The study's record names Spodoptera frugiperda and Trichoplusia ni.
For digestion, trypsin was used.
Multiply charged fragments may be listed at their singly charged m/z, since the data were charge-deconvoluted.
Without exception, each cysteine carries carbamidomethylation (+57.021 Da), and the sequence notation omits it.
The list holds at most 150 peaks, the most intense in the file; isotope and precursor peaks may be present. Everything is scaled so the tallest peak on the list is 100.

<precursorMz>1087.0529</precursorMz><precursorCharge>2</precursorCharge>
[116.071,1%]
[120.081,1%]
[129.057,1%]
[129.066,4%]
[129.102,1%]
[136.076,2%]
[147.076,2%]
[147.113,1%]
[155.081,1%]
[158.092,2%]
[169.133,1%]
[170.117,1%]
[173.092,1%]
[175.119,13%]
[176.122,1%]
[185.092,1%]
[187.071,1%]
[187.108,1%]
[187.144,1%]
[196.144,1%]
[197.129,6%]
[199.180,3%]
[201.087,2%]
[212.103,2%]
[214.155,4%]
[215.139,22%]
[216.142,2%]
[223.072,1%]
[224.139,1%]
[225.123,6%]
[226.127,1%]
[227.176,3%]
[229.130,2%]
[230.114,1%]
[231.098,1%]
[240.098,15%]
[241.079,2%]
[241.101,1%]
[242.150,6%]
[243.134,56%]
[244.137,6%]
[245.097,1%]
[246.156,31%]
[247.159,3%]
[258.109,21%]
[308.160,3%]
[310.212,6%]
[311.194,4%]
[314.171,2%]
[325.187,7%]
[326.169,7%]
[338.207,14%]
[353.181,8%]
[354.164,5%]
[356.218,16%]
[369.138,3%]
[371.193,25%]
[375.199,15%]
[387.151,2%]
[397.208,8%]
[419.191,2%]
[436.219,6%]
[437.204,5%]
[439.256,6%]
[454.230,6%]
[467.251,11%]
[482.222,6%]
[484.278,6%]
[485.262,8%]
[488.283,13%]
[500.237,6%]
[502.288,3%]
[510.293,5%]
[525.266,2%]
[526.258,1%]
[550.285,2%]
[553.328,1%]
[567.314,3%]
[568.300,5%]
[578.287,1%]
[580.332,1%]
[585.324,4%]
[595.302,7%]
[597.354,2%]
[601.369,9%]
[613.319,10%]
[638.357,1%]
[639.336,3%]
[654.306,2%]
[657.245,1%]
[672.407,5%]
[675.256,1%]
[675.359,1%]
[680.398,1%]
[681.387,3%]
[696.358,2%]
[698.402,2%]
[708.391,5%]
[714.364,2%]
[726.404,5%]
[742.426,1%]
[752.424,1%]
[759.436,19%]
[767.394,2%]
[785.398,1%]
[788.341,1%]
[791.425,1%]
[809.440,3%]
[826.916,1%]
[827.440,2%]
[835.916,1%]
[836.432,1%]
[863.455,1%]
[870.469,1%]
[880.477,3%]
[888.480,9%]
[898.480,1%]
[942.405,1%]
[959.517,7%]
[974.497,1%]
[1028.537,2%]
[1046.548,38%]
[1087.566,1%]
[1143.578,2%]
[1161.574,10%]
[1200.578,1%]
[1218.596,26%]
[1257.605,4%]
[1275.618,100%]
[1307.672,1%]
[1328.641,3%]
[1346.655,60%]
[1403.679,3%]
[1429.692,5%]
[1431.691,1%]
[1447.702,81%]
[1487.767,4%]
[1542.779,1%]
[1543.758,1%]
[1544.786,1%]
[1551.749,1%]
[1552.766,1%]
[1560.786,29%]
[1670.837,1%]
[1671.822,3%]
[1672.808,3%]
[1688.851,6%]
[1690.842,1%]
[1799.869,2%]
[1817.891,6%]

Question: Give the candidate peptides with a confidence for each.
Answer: ELIEQLTAGGDSAESALLEAR
Certainty: near certain

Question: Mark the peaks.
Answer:
- 129.066: int. AG
- 155.081: int. TA-H2O
- 158.092: y1-NH3
- 173.092: int. TA
- 175.119: y1
- 176.122: y1 isotope
- 199.180: int. LI-CO
- 201.087: int. AE
- 212.103: int. TAG-H2O
- 214.155: int. QL-CO
- 215.139: a2
- 216.142: a2 isotope
- 225.123: b2-H2O
- 226.127: b2-H2O isotope
- 227.176: int. LI
- 229.130: y2-NH3
- 230.114: int. TAG
- 240.098: int. EQ-H2O
- 241.101: int. EQ-H2O isotope
- 242.150: int. QL
- 243.134: b2
- 244.137: b2 isotope
- 246.156: y2
- 247.159: y2 isotope
- 258.109: int. EQ
- 314.171: int. LEA
- 338.207: b3-H2O
- 353.181: int. IEQ-H2O
- 356.218: b3
- 371.193: int. IEQ
- 375.199: y3
- 467.251: b4-H2O
- 484.278: int. LIEQ
- 485.262: b4
- 488.283: y4
- 585.324: a5
- 601.369: y5
- 613.319: b5
- 672.407: y6
- 708.391: b6-H2O
- 726.404: b6
- 759.436: y7
- 809.440: b7-H2O
- 835.916: y17-H2O++
- 870.469: y8-H2O
- 880.477: b8-H2O
- 888.480: y8
- 898.480: b8
- 959.517: y9
- 1028.537: y10-H2O
- 1046.548: y10
- 1161.574: y11
- 1200.578: y12-H2O
- 1218.596: y12
- 1257.605: y13-H2O
- 1275.618: y13
- 1328.641: y14-H2O
- 1346.655: y14
- 1429.692: y15-H2O
- 1447.702: y15
- 1542.779: y16-H2O
- 1543.758: y16-NH3
- 1560.786: y16
- 1670.837: y17-H2O
- 1671.822: y17-NH3
- 1688.851: y17
- 1799.869: y18-H2O
- 1817.891: y18

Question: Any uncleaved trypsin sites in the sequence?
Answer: Zero missed sites.

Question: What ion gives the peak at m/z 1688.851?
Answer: m/z: 1688.851 | Ion: y17 | Description: the last 17 residues (QLTAGGDSAESALLEAR), charge 1+